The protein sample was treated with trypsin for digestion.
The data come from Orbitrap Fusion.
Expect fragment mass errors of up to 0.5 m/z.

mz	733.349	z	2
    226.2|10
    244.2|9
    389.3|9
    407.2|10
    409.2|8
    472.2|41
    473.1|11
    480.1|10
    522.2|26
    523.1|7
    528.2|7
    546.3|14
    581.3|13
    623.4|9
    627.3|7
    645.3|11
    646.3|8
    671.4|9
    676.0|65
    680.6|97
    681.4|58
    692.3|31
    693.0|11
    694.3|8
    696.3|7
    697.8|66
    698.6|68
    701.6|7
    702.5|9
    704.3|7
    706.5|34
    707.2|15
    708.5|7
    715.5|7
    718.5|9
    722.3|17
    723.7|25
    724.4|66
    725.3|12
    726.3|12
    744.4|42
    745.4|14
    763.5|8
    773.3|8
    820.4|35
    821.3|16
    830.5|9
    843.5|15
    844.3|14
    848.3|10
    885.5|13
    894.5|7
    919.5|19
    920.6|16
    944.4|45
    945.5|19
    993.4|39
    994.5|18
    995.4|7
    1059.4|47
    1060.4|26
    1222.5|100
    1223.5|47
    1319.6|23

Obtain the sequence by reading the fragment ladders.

Neutral mass 1464.683 Da (precursor m/z 733.349, 2+).

From the C-terminus, the y series, with water plus one proton (19.018) as its origin:
y ion 409.2: +390.2 = a gap that this step does not resolve
y ion 480.1: +70.9 = A
y ion 581.3: +101.2 = T
y ion 744.4: +163.1 = Y
y ion 843.5: +99.1 = V
y ion 944.4: +100.9 = T
y ion 1059.4: +115.0 = D
y ion 1222.5: +163.1 = Y
Remainder from the last y ion to MH+: 243.2 = a gap consistent with D + K/Q, or E + N, or G + W, or R + S

The b-ion series, read from the N-terminus, with a start of 1.007 (one proton):
b2 244.2: +243.2 = a gap consistent with D + K/Q, or E + N, or G + W, or R + S
b3 407.2: +163.0 = Y
b4 522.2: +115.0 = D
b6 722.3: +200.1 = a gap consistent with A + E, or L/I + S, or T + V
b7 885.5: +163.2 = Y
b ion 1319.6: +434.1 = a gap that this step does not resolve
Last b ion to MH+ minus water: 128.1 = K/Q

Joining the ladders at b 1319.6 and y 409.2: 262.1 = a gap consistent with D + F, or D + M(+15.99), or M + M, or V + Y

These singly charged ions give only part of the sequence: (243.2 Da)YDTVYTA(262.1 Da)(K/Q).

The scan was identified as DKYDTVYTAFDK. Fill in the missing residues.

- DK: calculated 243.122, observed 243.2
- FD: calculated 262.095, observed 262.1
Its calculated mass is 1464.677 Da, and the precursor gives 1464.683.

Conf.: 99%
Fragment annotation: 1222.5 -> y10 | 724.4 -> parent-18^2+ | 676.0 -> y11^2+ | 1223.5 -> y10 isotope | 1059.4 -> y9 | 944.4 -> y8 | 744.4 -> y6 | 522.2 -> b4 | 1060.4 -> y9 isotope | 1319.6 -> b11 | 945.5 -> y8 isotope | 722.3 -> b6 | 843.5 -> y7 | 745.4 -> y6 isotope | 581.3 -> y5 | 885.5 -> b7 | 726.3 -> y6-18 | 407.2 -> b3 | 480.1 -> y4 | 226.2 -> b2-18 | 244.2 -> b2 | 409.2 -> y3 | 523.1 -> b4 isotope | 704.3 -> b6-18